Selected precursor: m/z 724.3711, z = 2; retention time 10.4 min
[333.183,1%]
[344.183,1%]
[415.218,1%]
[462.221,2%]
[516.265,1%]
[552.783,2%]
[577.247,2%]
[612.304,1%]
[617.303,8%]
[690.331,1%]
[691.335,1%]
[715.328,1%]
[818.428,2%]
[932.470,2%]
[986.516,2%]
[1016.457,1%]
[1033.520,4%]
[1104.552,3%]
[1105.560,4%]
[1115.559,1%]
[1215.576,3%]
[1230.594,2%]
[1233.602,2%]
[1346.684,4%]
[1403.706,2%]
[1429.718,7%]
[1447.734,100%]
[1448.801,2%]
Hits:
1. TLEATNKLDEDAK, 0.99
Mods: none
Chemical formula: C60H102N16O25
Error: +5.1 ppm
Share of listed intensity explained: 91%
Backbone bonds with an ion: 11 of 12
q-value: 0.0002
Protein match: Gamete egress and sporozoite traversal protein (PBANKA_1312700, A0A509APL4)
Residues: 178-190
Protein's organism: Plasmodium berghei
Measured neutral mass: 1446.728 Da
Order not shown by the fragments: A12-K13
Ion assignments: [(333.18, "y3"), (344.18, "b3"), (415.22, "b4"), (462.22, "y4"), (516.27, "b5"), (552.78, "y10++"), (577.25, "y5"), (612.30, "b6-H2O"), (617.30, "y11++"), (690.33, "y6"), (818.43, "y7"), (932.47, "y8"), (986.52, "b9"), (1033.52, "y9"), (1104.55, "y10"), (1105.56, "y10 isotope"), (1115.56, "b10"), (1215.58, "y11-H2O"), (1230.59, "b11"), (1233.60, "y11"), (1346.68, "y12"), (1447.73, "precursor")]

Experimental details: For digestion, trypsin was used. Instrument for these spectra: timsTOF Pro.